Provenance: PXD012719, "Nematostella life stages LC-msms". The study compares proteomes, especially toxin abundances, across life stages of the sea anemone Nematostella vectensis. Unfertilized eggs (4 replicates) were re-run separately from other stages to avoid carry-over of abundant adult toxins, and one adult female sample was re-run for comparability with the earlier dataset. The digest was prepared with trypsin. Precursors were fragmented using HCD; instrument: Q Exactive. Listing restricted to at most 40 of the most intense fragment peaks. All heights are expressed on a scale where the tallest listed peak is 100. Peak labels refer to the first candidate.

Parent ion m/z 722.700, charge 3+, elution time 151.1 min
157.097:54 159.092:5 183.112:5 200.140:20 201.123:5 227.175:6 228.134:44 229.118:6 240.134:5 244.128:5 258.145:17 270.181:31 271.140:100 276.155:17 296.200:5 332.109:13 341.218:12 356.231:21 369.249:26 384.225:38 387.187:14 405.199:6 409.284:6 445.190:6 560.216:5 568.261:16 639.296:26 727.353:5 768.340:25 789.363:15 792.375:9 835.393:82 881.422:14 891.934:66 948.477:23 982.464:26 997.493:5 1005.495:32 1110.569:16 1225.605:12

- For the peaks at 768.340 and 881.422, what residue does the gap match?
  The distance between the peaks is 113.082, which fits the residue mass of leucine or isoleucine (L/I), 113.084.

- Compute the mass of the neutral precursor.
  The m/z less the proton mass (1.00728), all multiplied by 3, is 2165.078 Da.

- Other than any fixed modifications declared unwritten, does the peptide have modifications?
  Yes. To report: carbamylation on the N-terminus.

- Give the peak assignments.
  276.155 y2
405.199 y3
568.261 y4
639.296 y5
768.340 y6
881.422 y7
982.464 y8
1110.569 y9
1225.605 y10
727.353 y12++
835.393 y14++
891.934 y15++
948.477 y16++
1005.495 y17++
157.097 b1
271.140 b2
384.225 b3
258.145 y2-H2O
387.187 y3-H2O
356.231 a3
183.112 internal LS-H2O
200.140 internal NL-CO
201.123 internal LS
227.175 internal LL
228.134 internal NL
229.118 internal DL
244.128 internal DK
332.109 internal SED
341.218 internal NLL
445.190 internal LSED

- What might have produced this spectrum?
  (carb)-INLLSEDLDKTLEAYEEK
Conf.: good, 90%
Also possible: none